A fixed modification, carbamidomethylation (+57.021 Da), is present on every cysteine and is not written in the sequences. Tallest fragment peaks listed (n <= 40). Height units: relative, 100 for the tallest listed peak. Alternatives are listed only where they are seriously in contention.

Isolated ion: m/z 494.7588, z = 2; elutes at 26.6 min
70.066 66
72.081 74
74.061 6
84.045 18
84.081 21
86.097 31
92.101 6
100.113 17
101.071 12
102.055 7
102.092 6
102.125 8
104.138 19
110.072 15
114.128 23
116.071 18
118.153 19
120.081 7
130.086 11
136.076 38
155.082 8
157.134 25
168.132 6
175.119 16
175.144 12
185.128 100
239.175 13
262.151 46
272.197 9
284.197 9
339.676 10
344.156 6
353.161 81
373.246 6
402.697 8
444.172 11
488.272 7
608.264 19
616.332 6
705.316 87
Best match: LAVPGSSDSR - 99%
Modifications: none; Monoisotopic mass: 987.4985 Da; Precursor error: +4.6 ppm; Share of listed intensity explained: 65%; Protein match: RNA-binding protein 15 (RBM15, Q96T37); Protein positions: 861-870
Fragment matches: imm(P) at 70.066 | imm(V) at 72.081 | imm(L/I) at 86.097 | int(PG) at 155.082 | a2 at 157.134 | y1 at 175.119 | b2 at 185.128 | y2 at 262.151 | b3 at 284.197 | y7-H2O^2 at 344.156 | y7^2 at 353.161 | y8^2 at 402.697 | int(PGSSD) at 444.172 | y6 at 608.264 | y7 at 705.316

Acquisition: Organism: Homo sapiens. Tandem mass spectra were obtained by HCD.